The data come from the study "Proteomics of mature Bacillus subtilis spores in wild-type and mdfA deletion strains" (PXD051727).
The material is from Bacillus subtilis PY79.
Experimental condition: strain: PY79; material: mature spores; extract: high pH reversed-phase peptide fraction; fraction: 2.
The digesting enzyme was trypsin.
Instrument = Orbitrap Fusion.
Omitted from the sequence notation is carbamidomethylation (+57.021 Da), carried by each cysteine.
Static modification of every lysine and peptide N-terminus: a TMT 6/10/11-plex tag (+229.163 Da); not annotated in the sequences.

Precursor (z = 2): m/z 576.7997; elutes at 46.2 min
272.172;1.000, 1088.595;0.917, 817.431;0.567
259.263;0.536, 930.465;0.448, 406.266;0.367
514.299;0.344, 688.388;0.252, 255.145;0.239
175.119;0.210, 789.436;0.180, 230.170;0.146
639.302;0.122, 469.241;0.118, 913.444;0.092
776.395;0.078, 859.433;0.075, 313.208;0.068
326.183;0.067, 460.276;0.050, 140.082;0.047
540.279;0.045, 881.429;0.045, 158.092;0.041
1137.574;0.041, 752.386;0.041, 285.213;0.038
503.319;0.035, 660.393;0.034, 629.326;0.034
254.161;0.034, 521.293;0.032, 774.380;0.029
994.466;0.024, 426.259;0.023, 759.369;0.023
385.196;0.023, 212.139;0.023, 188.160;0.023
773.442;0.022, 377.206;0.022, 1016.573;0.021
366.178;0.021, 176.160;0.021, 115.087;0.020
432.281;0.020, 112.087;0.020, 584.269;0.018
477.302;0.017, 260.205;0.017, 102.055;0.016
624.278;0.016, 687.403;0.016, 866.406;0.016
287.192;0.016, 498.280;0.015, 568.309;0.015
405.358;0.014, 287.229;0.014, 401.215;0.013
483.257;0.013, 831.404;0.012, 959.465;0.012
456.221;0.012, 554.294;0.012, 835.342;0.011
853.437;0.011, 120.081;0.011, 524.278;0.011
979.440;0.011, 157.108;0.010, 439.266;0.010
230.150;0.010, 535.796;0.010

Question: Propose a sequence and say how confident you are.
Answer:
1. M[+15.9949]FDIEPR - 0.99

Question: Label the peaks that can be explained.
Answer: 102.055 [immonium E], 112.087 [immonium R-NH3], 120.081 [immonium F], 157.108 [y1-H2O], 158.092 [y1-NH3], 175.119 [y1], 230.170 [cleaved tag], 254.161 [y2-H2O], 255.145 [y2-NH3], 272.172 [y2], 377.206 [b1], 401.215 [y3], 460.276 [b2-CH4SO], 514.299 [y4], 524.278 [b2], 629.326 [y5], 639.302 [b3], 688.388 [b4-CH4SO], 752.386 [b4], 759.369 [y6-NH3], 776.395 [y6], 817.431 [b5-CH4SO], 853.437 [a5], 881.429 [b5]

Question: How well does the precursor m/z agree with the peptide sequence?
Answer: The error is +0.1 ppm relative to the theoretical m/z of 576.7997.

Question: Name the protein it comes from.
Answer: Phosphate acetyltransferase (pta, P39646), residues 191 to 197.

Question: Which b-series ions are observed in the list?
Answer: b1, b2, b3, b4 and b5.